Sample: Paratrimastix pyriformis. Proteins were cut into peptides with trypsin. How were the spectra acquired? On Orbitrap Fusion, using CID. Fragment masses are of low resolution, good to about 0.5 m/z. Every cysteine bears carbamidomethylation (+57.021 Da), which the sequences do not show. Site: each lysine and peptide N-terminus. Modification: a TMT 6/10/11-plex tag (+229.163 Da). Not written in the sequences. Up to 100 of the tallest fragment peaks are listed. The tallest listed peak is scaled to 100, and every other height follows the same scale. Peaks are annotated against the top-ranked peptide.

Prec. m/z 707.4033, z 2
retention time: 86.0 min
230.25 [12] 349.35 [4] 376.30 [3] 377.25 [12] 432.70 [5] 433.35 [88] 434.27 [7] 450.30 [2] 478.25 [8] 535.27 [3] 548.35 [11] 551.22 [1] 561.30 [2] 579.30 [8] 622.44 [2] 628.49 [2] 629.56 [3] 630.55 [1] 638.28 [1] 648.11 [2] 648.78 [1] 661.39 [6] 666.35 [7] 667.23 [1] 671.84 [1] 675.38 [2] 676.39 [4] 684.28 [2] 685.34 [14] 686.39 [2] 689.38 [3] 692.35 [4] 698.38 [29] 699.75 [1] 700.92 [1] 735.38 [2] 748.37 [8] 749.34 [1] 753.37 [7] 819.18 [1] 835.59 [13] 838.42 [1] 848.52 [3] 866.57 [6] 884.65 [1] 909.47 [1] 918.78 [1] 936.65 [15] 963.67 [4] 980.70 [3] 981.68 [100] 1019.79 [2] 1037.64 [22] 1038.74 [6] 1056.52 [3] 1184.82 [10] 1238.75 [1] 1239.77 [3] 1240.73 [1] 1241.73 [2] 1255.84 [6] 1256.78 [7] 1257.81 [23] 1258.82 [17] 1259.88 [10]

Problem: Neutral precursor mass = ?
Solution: A neutral mass of 1412.792 Da follows from (m/z − 1.00728) × 2.

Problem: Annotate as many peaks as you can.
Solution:
- 376.30: y1 +K
- 433.35: y2 +G
- 548.35: y3 +D
- 661.39: y4 +L
- 748.37: y5 +S
- 835.59: y6 +S
- 936.65: y7 +T
- 1037.64: y8 +T
- 377.25: b1 +F
- 478.25: b2 +T
- 579.30: b3 +T
- 666.35: b4 +S
- 753.37: b5 +S
- 866.57: b6 +L
- 981.68: b7 +D
- 561.30: b3-H2O
- 735.38: b5-H2O
- 848.52: b6-H2O
- 963.67: b7-H2O
- 349.35: a1
- 450.30: a2
- 698.38: precursor-H2O(2+)
- 434.27: y2 isotope
- 667.23: b4 isotope
- 749.34: y5 isotope

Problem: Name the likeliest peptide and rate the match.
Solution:
1. FTTSSLDGK: firm, 99%

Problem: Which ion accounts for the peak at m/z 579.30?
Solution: m/z 579.30 is assigned as b3, that is, the first 3 residues (FTT), charge 1+.

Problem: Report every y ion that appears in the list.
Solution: y1, y2, y3, y4, y5, y6, y7 and y8.

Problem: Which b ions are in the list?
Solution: b1, b2, b3, b4, b5, b6 and b7.